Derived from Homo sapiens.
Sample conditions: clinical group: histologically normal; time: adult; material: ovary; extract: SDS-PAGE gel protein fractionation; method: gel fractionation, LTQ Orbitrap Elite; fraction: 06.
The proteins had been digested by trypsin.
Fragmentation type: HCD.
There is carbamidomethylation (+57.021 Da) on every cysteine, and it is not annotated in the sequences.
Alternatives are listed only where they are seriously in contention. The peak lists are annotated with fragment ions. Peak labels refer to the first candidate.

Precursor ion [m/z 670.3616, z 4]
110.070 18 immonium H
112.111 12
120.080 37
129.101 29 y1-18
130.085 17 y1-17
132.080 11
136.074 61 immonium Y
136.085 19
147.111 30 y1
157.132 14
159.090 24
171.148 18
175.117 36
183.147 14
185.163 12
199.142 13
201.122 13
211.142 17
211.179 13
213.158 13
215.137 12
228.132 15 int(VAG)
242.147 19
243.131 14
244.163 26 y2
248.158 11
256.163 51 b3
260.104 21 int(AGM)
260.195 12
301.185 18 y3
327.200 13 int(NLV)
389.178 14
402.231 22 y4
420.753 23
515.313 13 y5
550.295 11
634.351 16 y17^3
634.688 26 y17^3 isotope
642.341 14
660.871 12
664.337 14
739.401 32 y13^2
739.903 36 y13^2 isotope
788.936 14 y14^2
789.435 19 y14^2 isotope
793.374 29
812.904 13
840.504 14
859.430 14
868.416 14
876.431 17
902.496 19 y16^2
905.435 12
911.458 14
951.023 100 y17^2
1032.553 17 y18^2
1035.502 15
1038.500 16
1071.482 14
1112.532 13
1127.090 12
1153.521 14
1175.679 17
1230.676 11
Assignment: AALVAGMYPNLVHVDRENLVLTGPK selected as M+1
Reliability: 85%
Close rivals: none
Elemental formula: C120H197N33O34S
Theoretical neutral mass: 2676.4421 Da
Neutral mass: 2677.417 Da (M+1 peak)